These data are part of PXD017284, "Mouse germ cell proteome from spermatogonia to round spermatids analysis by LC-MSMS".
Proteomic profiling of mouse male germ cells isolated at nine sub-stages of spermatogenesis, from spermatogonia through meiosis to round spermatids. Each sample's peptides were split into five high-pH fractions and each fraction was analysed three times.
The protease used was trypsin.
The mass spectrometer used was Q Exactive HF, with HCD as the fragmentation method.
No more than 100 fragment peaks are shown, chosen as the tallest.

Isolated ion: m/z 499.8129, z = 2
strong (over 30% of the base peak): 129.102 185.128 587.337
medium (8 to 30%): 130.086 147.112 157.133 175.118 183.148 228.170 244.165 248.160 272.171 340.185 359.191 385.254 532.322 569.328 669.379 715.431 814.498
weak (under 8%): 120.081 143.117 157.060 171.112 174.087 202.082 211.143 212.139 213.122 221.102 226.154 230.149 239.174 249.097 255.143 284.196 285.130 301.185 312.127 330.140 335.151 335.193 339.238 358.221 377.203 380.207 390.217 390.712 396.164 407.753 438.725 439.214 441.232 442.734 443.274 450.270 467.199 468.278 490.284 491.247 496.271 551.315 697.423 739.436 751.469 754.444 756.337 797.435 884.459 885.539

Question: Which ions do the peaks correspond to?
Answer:
- 147.112: y1
- 248.160: y2
- 377.203: y3
- 490.284: y4
- 587.337: y5
- 715.431: y6
- 358.221: y6++
- 814.498: y7
- 407.753: y7++
- 885.539: y8
- 443.274: y8++
- 185.128: b2
- 284.196: b3
- 751.469: b7
- 129.102: y1-H2O
- 130.086: y1-NH3
- 230.149: y2-H2O
- 359.191: y3-H2O
- 569.328: y5-H2O
- 697.423: y6-H2O
- 157.133: a2
- 143.117: AV-CO internal
- 171.112: AV internal
- 183.148: PI-CO internal
- 211.143: PI internal
- 226.154: KP internal
- 228.170: VK internal
- 339.238: KPI internal
- 340.185: PIE internal
- 441.232: PIET internal
- 468.278: KPIE internal

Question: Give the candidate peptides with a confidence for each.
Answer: LAVKPIETK
Match confidence: firm
Alternative assignments: none found

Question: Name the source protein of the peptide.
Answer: PSME3-interacting protein (Psme3ip1, Q91WE2), residues 135 to 143.

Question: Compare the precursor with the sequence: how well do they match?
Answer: The calculated m/z is 499.8159, so the error is -5.9 ppm.

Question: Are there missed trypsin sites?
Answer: None.

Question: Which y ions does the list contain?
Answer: y1, y2, y3, y4, y5, y6, y7 and y8.